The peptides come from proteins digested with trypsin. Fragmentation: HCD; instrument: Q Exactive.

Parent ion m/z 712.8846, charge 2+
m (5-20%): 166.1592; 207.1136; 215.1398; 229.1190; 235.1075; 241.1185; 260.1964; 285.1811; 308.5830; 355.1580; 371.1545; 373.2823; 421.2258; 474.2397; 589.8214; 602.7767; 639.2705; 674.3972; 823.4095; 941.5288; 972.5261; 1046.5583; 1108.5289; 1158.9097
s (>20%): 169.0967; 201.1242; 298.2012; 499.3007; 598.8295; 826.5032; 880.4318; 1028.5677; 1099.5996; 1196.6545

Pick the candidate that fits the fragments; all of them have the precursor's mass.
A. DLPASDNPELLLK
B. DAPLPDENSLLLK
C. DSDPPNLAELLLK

DLPASDNPELLLK, candidate A. Number of matched b and y ions: 9 for A, 3 for B and 2 for C.

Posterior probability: 99%
Fragment annotation:
| m/z | ion |
|---|---|
| 260.1964 | y2 |
| 373.2823 | y3 |
| 826.5032 | y7 |
| 941.5288 | y8 |
| 1028.5677 | y9 |
| 1099.5996 | y10 |
| 1196.6545 | y11 |
| 598.8295 | y11²⁺ |
| 229.1190 | b2 |
| 589.8214 | y11-H2O²⁺ |
| 201.1242 | a2 |
| 169.0967 | internal PA |
| 371.1545 | internal PASD |